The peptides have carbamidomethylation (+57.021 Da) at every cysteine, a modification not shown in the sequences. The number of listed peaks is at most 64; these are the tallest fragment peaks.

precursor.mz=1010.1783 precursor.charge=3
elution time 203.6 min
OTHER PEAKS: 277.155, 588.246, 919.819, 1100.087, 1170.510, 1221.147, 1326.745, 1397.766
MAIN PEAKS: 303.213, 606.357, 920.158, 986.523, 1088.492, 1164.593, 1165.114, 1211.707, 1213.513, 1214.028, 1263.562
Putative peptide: IACNELENLGDTSTLADPSVVQGLIDKR, probability 0.90
PTMs: only the fixed ones | Calculated monoisotopic mass: 3027.5183 Da | Error: -1.7 ppm | Matched intensity: 63% | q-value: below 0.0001 | Organism: Pseudomonas putida | Measured neutral mass: 3027.513 Da | Order not fixed by the main ion series: I1-E5, N8-L9, G10-L15, P18-D26, K27-R28
Ion assignments:
ion	m/z
y2	303.213
b5	588.246
y11++	606.357
y19++	986.523
y21++	1100.087
y22++	1164.593
y11	1211.707
y23++	1221.147
y12	1326.745
y13	1397.766

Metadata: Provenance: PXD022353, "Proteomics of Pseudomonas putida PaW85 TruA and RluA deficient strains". The analysed material came from Pseudomonas putida KT2440. The sample: strain: PaW85 (KT2440 isogenic); material: whole cells; genotype: wild type; medium: M9 glucose + casamino acids; time: mid-log phase. Enzyme: trypsin. For these measurements the instrument was LTQ Orbitrap XL.